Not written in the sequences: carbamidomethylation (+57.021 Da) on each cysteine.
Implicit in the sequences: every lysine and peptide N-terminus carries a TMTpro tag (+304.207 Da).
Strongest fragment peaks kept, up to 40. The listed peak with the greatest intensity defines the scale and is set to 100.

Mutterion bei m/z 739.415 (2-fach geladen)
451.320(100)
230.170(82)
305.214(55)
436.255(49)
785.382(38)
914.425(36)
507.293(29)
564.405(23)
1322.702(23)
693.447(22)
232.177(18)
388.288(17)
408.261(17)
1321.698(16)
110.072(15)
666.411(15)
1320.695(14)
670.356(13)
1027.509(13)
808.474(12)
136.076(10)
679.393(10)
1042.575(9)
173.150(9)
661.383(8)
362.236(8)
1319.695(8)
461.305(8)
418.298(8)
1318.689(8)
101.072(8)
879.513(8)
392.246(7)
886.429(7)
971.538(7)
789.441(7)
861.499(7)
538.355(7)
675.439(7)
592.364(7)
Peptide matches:
* MAYDEIK, probability 99%
Modified residues: only the fixed ones
Calculated monoisotopic mass: 1476.8143 Da
Intensity explained: 59%
Bond coverage: 6 of 6
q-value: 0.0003
From protein: COP9 signalosome complex subunit 1 (CSN1, P45432)
Residues: 72-78
Organism: Arabidopsis thaliana
Measured neutral mass: 1476.815 Da
Assigned peaks:
451.320(100) <y1>
230.170(82) <?>
305.214(55) <tag ion>
436.255(49) <b1>
785.382(38) <b4>
914.425(36) <b5>
507.293(29) <b2>
564.405(23) <y2>
1322.702(23) <?>
693.447(22) <y3>
232.177(18) <?>
388.288(17) <?>
408.261(17) <a1>
1321.698(16) <?>
110.072(15) <?>
666.411(15) <?>
1320.695(14) <?>
670.356(13) <b3>
1027.509(13) <b6>
808.474(12) <y4>
136.076(10) <imm(Y)>
679.393(10) <?>
1042.575(9) <y6>
173.150(9) <?>
661.383(8) <?>
362.236(8) <?>
1319.695(8) <?>
461.305(8) <?>
418.298(8) <?>
1318.689(8) <?>
101.072(8) <?>
879.513(8) <?>
392.246(7) <?>
886.429(7) <a5>
971.538(7) <y5>
789.441(7) <?>
861.499(7) <?>
538.355(7) <?>
675.439(7) <y3-H2O>
592.364(7) <?>

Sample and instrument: The origin of the sample is Arabidopsis thaliana. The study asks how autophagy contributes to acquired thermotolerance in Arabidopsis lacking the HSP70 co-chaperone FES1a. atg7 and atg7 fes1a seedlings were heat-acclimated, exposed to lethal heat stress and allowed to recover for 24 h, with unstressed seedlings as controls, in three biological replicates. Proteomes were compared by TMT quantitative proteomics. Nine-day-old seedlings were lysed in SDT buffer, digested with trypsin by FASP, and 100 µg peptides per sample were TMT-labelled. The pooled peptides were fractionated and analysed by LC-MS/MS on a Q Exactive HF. Experimental condition: material: seedlings; medium: MS solid medium. Proteins were proteolysed with trypsin. MS/MS on Q Exactive HF, fragmentation by HCD.